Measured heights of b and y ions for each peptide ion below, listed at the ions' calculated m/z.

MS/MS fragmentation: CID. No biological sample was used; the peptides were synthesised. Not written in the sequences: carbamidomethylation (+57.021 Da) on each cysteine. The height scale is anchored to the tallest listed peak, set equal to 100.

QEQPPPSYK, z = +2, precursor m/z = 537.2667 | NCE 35
247.634   1 [y4²⁺]
258.108   7 [b2]
296.160   1 [y5²⁺]
310.176   3 [y2]
344.687   8 [y6²⁺]
386.167   13 [b3]
397.208   2 [y3]
408.716   3 [y7²⁺]
473.237   4 [y8²⁺]
483.220   1 [b4]
494.261   7 [y4]
580.273   1 [b5]
591.314   17 [y5]
677.325   1 [b6]
688.366   100 [y6]
764.357   1 [b7]
816.425   9 [y7]
927.421   1 [b8]
945.468   1 [y8]

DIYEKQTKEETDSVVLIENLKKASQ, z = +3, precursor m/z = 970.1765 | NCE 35
305.146   2 [y3]
392.182   5 [b3]
433.241   6 [y4]
459.256   7 [y8²⁺]
515.798   7 [y9²⁺]
521.224   8 [b4]
561.336   18 [y5]
568.285   3 [b9²⁺]
572.340   7 [y10²⁺]
649.319   4 [b5]
671.409   5 [y12²⁺]
674.420   13 [y6]
683.330   7 [b11²⁺]
714.925   21 [y13²⁺]
740.844   24 [b12²⁺]
772.438   15 [y14²⁺]
777.378   21 [b6]
784.360   20 [b13²⁺]
788.462   39 [y7]
822.962   13 [y15²⁺]
833.894   44 [b14²⁺]
878.425   26 [b7]
883.428   80 [b15²⁺]
917.505   62 [y8]
939.970   34 [b16²⁺]
952.005   100 [y17²⁺]
996.512   17 [b17²⁺]
1006.520   18 [b8]
1016.052   5 [y18²⁺]
1030.589   51 [y9]
1061.034   28 [b18²⁺]
1066.576   7 [y19²⁺]
1118.055   26 [b19²⁺]
1130.605   38 [y20²⁺]
1135.563   23 [b9]
1143.673   51 [y10]
1194.653   17 [y21²⁺]
1238.645   54 [b21²⁺]
1242.742   40 [y11]
1259.174   4 [y22²⁺]
1264.606   15 [b10]
1338.211   11 [b23²⁺]
1341.810   7 [y12]
1428.842   14 [y13]
1480.680   13 [b12]
1567.712   2 [b13]
1666.781   7 [b14]
1765.849   2 [b15]
1878.933   2 [b16]
1992.017   2 [b17]

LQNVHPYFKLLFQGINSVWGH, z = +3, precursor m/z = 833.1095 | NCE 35
242.150   5 [b2]
293.143   1 [y5²⁺]
345.190   1 [b6²⁺]
350.164   1 [y6²⁺]
356.193   9 [b3]
399.178   28 [y3]
426.722   2 [b7²⁺]
435.217   2 [y8²⁺]
455.261   10 [b4]
498.246   7 [y4]
499.246   4 [y9²⁺]
500.256   2 [b8²⁺]
564.303   16 [b9²⁺]
572.780   5 [y10²⁺]
585.278   11 [y5]
592.320   44 [b5]
620.846   18 [b10²⁺]
629.322   3 [y11²⁺]
677.388   38 [b11²⁺]
685.864   9 [y12²⁺]
689.373   5 [b6]
699.321   30 [y6]
749.912   7 [y13²⁺]
750.922   27 [b12²⁺]
812.405   23 [y7]
843.462   8 [b14²⁺]
852.436   10 [b7]
869.426   75 [y8]
900.004   13 [b15²⁺]
904.978   8 [y15²⁺]
953.504   100 [y16²⁺]
957.025   10 [b16²⁺]
997.485   17 [y9]
999.505   27 [b8]
1000.541   24 [b17²⁺]
1022.034   65 [y17²⁺]
1050.075   37 [b18²⁺]
1127.600   18 [b9]
1144.553   54 [y10]
1192.619   1 [y20²⁺]
1240.684   4 [b10]
1257.637   13 [y11]
1353.768   6 [b11]
1370.722   3 [y12]
1498.817   1 [y13]
1500.836   3 [b12]
1628.895   1 [b13]
1645.885   1 [y14]
1685.916   1 [b14]
1799.000   1 [b15]
1808.948   1 [y15]
1906.001   1 [y16]

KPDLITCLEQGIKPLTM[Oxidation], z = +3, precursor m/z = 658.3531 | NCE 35
226.155   1 [b2]
267.101   9 [y2]
284.179   1 [b5²⁺]
303.170   1 [y5²⁺]
341.182   1 [b3]
359.712   1 [y6²⁺]
380.185   1 [y3]
388.223   1 [y7²⁺]
414.718   1 [b7²⁺]
452.252   19 [y8²⁺]
454.266   5 [b4]
471.260   6 [b8²⁺]
477.238   41 [y4]
516.773   4 [y9²⁺]
535.781   22 [b9²⁺]
567.350   21 [b5]
573.315   3 [y10²⁺]
599.810   65 [b10²⁺]
605.333   62 [y5]
628.321   34 [b11²⁺]
653.331   1 [y11²⁺]
668.398   6 [b6]
684.863   41 [b12²⁺]
703.855   6 [y12²⁺]
718.417   29 [y6]
748.911   38 [b13²⁺]
760.397   5 [y13²⁺]
775.438   75 [y7]
797.437   2 [b14²⁺]
828.428   11 [b7]
853.979   49 [b15²⁺]
874.452   2 [y15²⁺]
903.497   24 [y8]
904.503   100 [b16²⁺]
922.978   2 [y16²⁺]
941.512   15 [b8]
1032.539   4 [y9]
1070.555   22 [b9]
1145.623   1 [y10]
1198.614   2 [b10]
1255.635   2 [b11]
1368.719   11 [b12]
1496.814   1 [b13]